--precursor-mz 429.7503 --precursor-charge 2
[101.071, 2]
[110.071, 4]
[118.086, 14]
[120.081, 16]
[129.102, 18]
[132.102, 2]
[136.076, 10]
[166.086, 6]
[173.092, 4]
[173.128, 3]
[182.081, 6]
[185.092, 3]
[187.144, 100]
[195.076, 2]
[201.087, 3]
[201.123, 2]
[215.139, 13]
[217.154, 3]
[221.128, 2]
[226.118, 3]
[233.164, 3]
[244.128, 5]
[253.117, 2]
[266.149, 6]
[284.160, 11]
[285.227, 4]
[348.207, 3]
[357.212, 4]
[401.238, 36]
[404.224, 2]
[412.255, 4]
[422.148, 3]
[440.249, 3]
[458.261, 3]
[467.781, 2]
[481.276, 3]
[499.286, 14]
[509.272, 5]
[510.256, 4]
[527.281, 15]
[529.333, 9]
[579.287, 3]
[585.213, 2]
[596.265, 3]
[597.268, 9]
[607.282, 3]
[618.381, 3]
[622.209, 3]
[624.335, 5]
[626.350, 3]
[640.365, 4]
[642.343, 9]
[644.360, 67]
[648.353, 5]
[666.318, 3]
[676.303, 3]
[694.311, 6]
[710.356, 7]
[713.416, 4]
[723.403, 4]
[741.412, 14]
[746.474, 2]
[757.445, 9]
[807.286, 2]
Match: TLDKPSVV (0.99)
Molecular formula: C38H67N9O13 | Precursor error: +0.2 ppm | Backbone bonds with an ion: 6 of 7 | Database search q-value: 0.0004 | Protein: Rho guanine nucleotide exchange factor 2 (ARHGEF2, Q92974) | Taxon: Homo sapiens | Stretches of unproven order: P5-S6
Explained peaks:
[101.071, 2] "n/a"
[110.071, 4] "n/a"
[118.086, 14] "y(1)"
[120.081, 16] "n/a"
[129.102, 18] "n/a"
[132.102, 2] "n/a"
[136.076, 10] "n/a"
[166.086, 6] "n/a"
[173.092, 4] "n/a"
[173.128, 3] "n/a"
[182.081, 6] "n/a"
[185.092, 3] "internal-PS"
[187.144, 100] "a(2)"
[195.076, 2] "n/a"
[201.087, 3] "n/a"
[201.123, 2] "n/a"
[215.139, 13] "b(2)"
[217.154, 3] "y(2)"
[221.128, 2] "n/a"
[226.118, 3] "n/a"
[233.164, 3] "n/a"
[244.128, 5] "internal-DK"
[253.117, 2] "n/a"
[266.149, 6] "internal-PSV-18"
[284.160, 11] "internal-PSV"
[285.227, 4] "n/a"
[348.207, 3] "n/a"
[357.212, 4] "internal-LDK"
[401.238, 36] "y(4)"
[404.224, 2] "n/a"
[412.255, 4] "internal-KPSV"
[422.148, 3] "n/a"
[440.249, 3] "b(4)-18"
[458.261, 3] "b(4)"
[467.781, 2] "n/a"
[481.276, 3] "n/a"
[499.286, 14] "n/a"
[509.272, 5] "n/a"
[510.256, 4] "n/a"
[527.281, 15] "n/a"
[529.333, 9] "y(5)"
[579.287, 3] "n/a"
[585.213, 2] "n/a"
[596.265, 3] "n/a"
[597.268, 9] "n/a"
[607.282, 3] "n/a"
[618.381, 3] "n/a"
[622.209, 3] "n/a"
[624.335, 5] "b(6)-18"
[626.350, 3] "y(6)-18"
[640.365, 4] "n/a"
[642.343, 9] "b(6)"
[644.360, 67] "y(6)"
[648.353, 5] "n/a"
[666.318, 3] "n/a"
[676.303, 3] "n/a"
[694.311, 6] "n/a"
[710.356, 7] "n/a"
[713.416, 4] "a(7)"
[723.403, 4] "b(7)-18"
[741.412, 14] "b(7)"
[746.474, 2] "n/a"
[757.445, 9] "y(7)"
[807.286, 2] "n/a"

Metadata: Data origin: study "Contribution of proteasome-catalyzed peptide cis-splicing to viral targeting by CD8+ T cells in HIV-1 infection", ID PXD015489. The biological material was derived from Homo sapiens. Recorded for this sample: strain: C8166; material: T cell line cells; treatment: uninfected; extract: HLA class I-bound peptides (W6/32 immunoprecipitation). Digestion protocol: none (no protease). Acquisition instrument: Orbitrap Fusion Lumos.